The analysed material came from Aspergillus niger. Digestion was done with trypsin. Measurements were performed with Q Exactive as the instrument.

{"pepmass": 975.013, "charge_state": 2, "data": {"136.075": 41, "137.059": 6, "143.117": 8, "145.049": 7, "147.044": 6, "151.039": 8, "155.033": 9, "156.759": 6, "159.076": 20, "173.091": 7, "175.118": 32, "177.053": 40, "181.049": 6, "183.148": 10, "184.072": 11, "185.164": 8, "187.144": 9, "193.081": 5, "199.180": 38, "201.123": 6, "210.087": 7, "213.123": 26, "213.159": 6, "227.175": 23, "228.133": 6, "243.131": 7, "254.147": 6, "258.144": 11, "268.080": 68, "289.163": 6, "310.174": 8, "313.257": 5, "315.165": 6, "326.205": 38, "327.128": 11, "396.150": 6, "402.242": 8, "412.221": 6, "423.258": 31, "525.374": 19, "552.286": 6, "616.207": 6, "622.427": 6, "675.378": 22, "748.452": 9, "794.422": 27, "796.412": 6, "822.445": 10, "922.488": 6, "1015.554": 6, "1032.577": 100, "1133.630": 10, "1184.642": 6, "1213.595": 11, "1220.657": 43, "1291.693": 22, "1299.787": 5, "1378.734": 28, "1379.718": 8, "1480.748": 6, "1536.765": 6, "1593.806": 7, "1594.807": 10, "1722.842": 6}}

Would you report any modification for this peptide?
No, none.

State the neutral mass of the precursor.
From (m/z − 1.00728) × 2 we get 1948.011 Da.

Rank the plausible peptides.
- ILEGGTSASTPIFSSVINR - 99%

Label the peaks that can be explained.
175.12: y1
289.16: y2
402.24: y3
675.38: y6
822.45: y7
1032.58: y9
1133.63: y10
1220.66: y11
1291.69: y12
1378.73: y13
1593.81: y16
1722.84: y17
227.18: b2
1015.55: y9-NH3
199.18: a2
1594.81: y16 isotope

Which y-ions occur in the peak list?
y1, y2, y3, y6, y7, y9, y10, y11, y12, y13, y16 and y17.

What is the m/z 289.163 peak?
The annotation at m/z 289.163 is y2, which stands for the last 2 residues (NR), charge 1+.